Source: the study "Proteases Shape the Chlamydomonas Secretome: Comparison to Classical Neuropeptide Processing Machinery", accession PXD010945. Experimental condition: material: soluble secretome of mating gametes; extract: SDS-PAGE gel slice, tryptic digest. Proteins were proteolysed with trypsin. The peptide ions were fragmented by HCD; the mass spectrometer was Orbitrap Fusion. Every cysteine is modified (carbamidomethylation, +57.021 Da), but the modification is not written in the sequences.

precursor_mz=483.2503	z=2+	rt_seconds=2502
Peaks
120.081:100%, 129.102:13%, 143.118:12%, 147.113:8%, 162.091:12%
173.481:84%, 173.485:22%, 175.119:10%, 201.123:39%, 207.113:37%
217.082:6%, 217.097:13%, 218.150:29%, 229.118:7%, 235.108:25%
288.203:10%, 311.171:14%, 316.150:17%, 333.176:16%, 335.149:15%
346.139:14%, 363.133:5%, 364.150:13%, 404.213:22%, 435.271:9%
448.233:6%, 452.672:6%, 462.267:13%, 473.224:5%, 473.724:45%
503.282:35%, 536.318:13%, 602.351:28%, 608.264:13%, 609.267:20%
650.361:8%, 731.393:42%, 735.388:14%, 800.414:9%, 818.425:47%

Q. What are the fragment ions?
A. 147.113 -> y1 +K | 218.150 -> y2 +A | 333.176 -> y3 +D | 404.213 -> y4 +A | 503.282 -> y5 +V | 602.351 -> y6 +V | 731.393 -> y7 +E | 818.425 -> y8 +S | 235.108 -> b2 +FS | 364.150 -> b3 +E | 129.102 -> y1-H2O | 201.123 -> y2-NH3 | 316.150 -> y3-NH3 | 800.414 -> y8-H2O | 217.097 -> b2-H2O | 346.139 -> b3-H2O | 207.113 -> a2 | 217.082 -> SE internal | 229.118 -> EV internal | 120.081 -> imm(F)

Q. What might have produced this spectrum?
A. FSEVVADAK
Confidence: high

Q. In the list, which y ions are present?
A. y1, y2, y3, y4, y5, y6, y7 and y8.

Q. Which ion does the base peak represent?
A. m/z 120.081 is assigned as imm(F), that is, the immonium ion of phenylalanine.